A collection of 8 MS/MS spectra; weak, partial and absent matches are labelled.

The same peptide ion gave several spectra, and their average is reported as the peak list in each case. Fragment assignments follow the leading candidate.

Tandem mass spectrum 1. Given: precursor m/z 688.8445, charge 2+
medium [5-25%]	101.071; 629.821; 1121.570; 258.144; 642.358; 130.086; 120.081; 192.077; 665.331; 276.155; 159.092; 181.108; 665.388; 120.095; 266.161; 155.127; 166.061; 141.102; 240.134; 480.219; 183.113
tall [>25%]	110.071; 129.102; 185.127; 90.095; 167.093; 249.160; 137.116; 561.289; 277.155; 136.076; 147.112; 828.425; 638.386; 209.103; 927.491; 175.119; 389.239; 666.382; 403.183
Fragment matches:
ion	m/z
imm(H)	110.071
b_2	209.103
b_3	403.183
imm(W)	159.092
a_2	181.108
Call: AHH[+57.0215]VGEWASLR[+57.0215], low

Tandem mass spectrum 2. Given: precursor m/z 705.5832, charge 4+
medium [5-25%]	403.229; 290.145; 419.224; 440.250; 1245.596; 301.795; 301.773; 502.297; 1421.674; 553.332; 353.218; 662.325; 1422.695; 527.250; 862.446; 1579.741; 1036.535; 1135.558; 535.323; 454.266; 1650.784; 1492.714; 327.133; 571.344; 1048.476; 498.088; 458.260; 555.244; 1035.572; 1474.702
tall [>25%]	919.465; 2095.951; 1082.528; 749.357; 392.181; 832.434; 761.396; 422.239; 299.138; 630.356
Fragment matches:
ion	m/z
y_8	919.465
y_9	1082.528
int LDY	392.181
y_7	832.434
y_6	761.396
int YY-CO	299.138
y_5	630.356
y_3	403.229
y_2	290.145
y_10	1245.596
y_4	502.297
int YY	327.133
int LDYY	555.244
Call: QVY[+79.9663]ALGTETFRLDYYSAMQVLDR, moderate; or QVYALGT[+79.9663]ETFRLDYYSAMQVLDR, very low; or QVYALGTET[+79.9663]FRLDYYSAMQVLDR, very low
Too few site-determining ions to place the modification firmly.

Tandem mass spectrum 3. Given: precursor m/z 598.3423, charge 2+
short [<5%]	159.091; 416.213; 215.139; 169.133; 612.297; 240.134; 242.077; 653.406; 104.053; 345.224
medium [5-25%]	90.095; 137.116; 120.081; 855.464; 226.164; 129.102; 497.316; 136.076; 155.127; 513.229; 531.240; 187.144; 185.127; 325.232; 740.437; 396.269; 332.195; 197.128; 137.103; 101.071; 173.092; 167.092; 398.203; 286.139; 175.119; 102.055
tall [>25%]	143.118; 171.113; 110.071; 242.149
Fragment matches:
ion	m/z
a_2	143.118
b_2	171.113
b_3	242.149
y_1-H2O	137.116
y_9	855.464
y_2	226.164
y_5	497.316
y_1	155.127
y_3	325.232
y_8	740.437
y_4	396.269
int TA	173.092
int AVD	286.139
y_7	653.406
Call: AVAVDSGVTAVAK[+8.0142], very high
Elemental formula: C45[13C]6H90N12[15N]2O18

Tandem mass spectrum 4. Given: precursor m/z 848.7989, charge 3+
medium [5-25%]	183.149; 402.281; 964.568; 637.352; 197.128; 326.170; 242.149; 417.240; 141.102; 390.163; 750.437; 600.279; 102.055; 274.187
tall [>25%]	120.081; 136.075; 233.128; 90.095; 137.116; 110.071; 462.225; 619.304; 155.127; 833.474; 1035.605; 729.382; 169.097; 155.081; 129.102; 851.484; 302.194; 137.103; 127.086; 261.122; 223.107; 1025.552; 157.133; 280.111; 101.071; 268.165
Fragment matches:
ion	m/z
y_1-H2O	137.116
y_1	155.127
b_7-H2O	833.474
b_9	1035.605
b_7	851.484
y_10	1025.552
imm(Q)	101.071
b_8	964.568
b_5	637.352
b_7-H2O++	417.240
b_6	750.437
imm(E)	102.055
Call: R[+10.0083]IEEVLTLALQNEPSGMQVVTAK[+8.0142], high
Elemental formula: C97[13C]12H188N24[15N]6O36S

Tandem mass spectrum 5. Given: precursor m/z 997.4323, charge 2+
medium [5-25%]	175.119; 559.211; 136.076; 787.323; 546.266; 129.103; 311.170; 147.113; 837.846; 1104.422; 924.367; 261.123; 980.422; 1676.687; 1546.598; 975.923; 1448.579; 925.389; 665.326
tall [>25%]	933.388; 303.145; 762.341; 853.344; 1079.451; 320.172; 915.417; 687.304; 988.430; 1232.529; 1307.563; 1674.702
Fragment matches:
ion	m/z
b_2-NH3	303.145
b_6	762.341
b_14++	853.344
b_9	1079.451
b_2	320.172
y_8	915.417
y_6	687.304
p-H2O++	988.430
y_11	1232.529
b_11	1307.563
y_15	1674.702
imm(Y)	136.076
b_4	546.266
y_1-H2O	129.103
y_1	147.113
y_15++	837.846
b_16++	924.367
y_13	1448.579
Call: YRPETDMADLDNFDAAK with a sodium ion in place of a proton (+21.982 Da); the site is not settled, high

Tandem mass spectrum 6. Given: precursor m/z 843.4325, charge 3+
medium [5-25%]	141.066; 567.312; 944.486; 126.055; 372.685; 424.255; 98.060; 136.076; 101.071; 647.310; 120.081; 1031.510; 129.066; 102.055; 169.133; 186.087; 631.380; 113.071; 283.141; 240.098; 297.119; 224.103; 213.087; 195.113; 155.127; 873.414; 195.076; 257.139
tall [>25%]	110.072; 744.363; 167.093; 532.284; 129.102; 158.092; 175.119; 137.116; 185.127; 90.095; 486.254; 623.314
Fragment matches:
ion	m/z
y_6	744.363
y_4	532.284
a_2	158.092
y_1	175.119
y_8	944.486
y_6++	372.685
imm(Q)	101.071
y_5	647.310
y_9	1031.510
imm(E)	102.055
b_2	186.087
b_3	283.141
Call: NAPPPTK[+8.0142]PVETQTQSTVPDKNDR, high
Elemental formula: C100[13C]6H174N30[15N]2O39

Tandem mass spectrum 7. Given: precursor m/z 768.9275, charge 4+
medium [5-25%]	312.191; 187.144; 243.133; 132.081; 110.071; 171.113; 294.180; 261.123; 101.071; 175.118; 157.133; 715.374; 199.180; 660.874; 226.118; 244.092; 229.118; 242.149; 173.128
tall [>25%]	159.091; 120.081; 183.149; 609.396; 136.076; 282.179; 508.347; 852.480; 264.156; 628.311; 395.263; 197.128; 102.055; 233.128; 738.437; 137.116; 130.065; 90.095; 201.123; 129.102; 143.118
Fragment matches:
ion	m/z
imm(W)	159.091
y_5	609.396
imm(Y)	136.076
y_2	282.179
y_4	508.347
y_7	852.480
y_3	395.263
a_1	102.055
int PY-CO	233.128
y_6	738.437
int SL	201.123
a_3	312.191
b_2	243.133
int PY	261.123
int NE	244.092
int ID	229.118
int SL-CO	173.128
Call: ELPLTESLALTIDR[+10.0083]VIPYWNETILPR[+10.0083], high
Elemental formula: C129[13C]12H226N26[15N]8O41

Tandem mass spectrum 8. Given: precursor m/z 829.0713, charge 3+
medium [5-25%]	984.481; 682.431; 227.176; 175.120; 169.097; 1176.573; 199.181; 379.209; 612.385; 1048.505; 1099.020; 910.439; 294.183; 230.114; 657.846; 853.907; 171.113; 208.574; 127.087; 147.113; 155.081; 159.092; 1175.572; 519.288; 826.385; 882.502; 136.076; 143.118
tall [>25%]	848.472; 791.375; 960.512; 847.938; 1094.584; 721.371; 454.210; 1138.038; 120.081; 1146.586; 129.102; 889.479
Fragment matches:
ion	m/z
y_9	960.512
b_8++	454.210
y_10	1146.586
y_8	889.479
y_1	175.120
y_12++	657.846
imm(W)	159.092
y_5	519.288
imm(Y)	136.076
Call: TNYDDVKAYTPAWAEQITGVSR, high
Elemental formula: C110H165N29O37

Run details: The biological source of the sample is Escherichia coli. Peptides were fragmented with HCD.